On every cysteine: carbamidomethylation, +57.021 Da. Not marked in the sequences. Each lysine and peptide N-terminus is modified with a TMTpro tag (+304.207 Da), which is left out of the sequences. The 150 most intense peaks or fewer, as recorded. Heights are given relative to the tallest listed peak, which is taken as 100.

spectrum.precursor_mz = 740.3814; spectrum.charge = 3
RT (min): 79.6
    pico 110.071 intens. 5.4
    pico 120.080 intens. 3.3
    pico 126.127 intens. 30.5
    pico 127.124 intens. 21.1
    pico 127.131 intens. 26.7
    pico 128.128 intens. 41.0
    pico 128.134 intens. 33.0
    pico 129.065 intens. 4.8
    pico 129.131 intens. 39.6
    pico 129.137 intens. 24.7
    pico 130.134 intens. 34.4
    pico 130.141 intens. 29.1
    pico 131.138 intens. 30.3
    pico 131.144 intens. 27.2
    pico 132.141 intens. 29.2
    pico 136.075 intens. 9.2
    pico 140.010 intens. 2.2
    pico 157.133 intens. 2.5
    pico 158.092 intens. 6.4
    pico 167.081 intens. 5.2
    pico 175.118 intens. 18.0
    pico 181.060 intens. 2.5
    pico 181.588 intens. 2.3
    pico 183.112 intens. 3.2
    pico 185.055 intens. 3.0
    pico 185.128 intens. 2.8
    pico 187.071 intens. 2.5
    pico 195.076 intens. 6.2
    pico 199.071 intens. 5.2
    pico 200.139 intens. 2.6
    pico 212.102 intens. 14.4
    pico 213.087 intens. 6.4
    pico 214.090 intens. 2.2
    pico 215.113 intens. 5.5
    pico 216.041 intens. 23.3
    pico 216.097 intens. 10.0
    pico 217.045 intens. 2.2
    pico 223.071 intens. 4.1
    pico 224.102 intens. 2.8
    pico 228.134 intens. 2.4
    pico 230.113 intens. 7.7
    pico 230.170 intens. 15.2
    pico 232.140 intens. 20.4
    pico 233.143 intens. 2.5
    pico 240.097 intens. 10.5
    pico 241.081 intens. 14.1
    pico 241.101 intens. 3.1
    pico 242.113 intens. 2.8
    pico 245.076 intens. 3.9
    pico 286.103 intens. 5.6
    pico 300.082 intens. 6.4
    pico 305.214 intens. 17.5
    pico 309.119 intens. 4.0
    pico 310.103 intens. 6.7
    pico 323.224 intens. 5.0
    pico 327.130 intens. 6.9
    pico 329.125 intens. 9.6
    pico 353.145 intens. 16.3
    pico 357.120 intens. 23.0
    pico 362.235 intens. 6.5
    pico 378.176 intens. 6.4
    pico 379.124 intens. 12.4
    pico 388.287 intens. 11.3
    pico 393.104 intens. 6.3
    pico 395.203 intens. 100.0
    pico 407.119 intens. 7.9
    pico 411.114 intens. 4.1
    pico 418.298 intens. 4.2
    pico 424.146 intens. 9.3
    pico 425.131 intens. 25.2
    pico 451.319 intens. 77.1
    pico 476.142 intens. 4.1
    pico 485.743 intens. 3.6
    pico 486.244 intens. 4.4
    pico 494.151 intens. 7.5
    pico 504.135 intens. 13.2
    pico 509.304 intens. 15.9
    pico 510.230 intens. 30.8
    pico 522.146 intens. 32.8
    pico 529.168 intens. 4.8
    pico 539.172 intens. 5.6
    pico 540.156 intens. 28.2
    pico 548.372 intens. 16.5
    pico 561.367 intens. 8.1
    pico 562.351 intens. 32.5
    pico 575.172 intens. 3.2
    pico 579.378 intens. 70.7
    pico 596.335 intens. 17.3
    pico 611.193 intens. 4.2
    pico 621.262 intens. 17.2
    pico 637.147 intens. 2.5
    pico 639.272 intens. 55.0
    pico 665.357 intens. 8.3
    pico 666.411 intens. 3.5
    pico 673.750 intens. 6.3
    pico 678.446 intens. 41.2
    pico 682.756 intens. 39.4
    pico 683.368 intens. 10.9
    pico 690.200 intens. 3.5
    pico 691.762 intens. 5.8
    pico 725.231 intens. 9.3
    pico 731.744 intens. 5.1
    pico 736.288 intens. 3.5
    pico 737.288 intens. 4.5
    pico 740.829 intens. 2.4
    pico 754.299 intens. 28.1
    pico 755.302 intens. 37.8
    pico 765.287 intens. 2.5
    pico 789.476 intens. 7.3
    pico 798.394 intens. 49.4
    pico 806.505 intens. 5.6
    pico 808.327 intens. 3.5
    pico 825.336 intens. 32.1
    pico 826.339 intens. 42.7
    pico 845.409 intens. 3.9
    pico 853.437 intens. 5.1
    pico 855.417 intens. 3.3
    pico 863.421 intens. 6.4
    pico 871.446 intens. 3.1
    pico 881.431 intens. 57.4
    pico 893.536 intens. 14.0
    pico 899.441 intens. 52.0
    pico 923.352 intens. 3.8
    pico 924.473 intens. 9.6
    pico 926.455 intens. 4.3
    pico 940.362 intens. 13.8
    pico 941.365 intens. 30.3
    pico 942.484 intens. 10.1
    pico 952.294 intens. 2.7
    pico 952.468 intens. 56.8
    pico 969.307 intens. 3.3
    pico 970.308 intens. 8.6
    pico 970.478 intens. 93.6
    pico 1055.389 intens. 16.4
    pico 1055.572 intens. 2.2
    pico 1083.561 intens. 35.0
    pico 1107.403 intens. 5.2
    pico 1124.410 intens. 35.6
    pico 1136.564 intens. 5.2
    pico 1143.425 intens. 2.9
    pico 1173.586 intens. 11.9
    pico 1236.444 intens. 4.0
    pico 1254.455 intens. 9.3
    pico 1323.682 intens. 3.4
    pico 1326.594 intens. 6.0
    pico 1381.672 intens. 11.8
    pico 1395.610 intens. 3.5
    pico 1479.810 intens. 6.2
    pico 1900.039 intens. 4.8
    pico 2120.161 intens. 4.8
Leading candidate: GFSSDTALY(ph)SQVQK (almost certain)
Mods: phosphorylation on Y9; Calculated mass: 2218.1168 Da; Mass error: +2.5 ppm; Cleavages seen: 13 of 13; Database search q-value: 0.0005; From protein: Docking protein 1 (Dok1, P97465); Organism: Mus musculus; Stretches of unproven order: none
Peaks accounted for: imm. F (120.080), reporter (126.127), reporter (127.124), reporter (127.131), reporter (128.128), reporter (128.134), reporter (129.131), reporter (129.137), reporter (130.134), reporter (130.141), reporter (131.138), reporter (131.144), reporter (132.141), imm. Y (136.075), imm. Y(ph) (216.041), imm. Y(ph) isotope (217.045), tag ion (305.214), b(1) (362.235), y(1) (451.319), b(2) (509.304), y(2)-18 (561.367), y(2)-17 (562.351), y(2) (579.378), b(3) (596.335), b(4)-18 (665.357), y(3) (678.446), b(4) (683.368), y(4)-17 (789.476), b(5) (798.394), y(4) (806.505), a(6) (871.446), b(6)-18 (881.431), y(5) (893.536), b(6) (899.441), a(7) (942.484), b(7)-18 (952.468), b(7) (970.478), a(8) (1055.572), b(8) (1083.561), y(6) (1136.564), b(9) (1326.594), b(10)-18 (1395.610)

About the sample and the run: The sample was obtained from Mus musculus. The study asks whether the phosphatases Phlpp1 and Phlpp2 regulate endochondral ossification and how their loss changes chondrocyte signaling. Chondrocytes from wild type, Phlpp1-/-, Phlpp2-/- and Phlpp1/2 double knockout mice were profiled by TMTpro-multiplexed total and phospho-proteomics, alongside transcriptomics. For digestion, trypsin was used. MS/MS acquired on Orbitrap Fusion Lumos.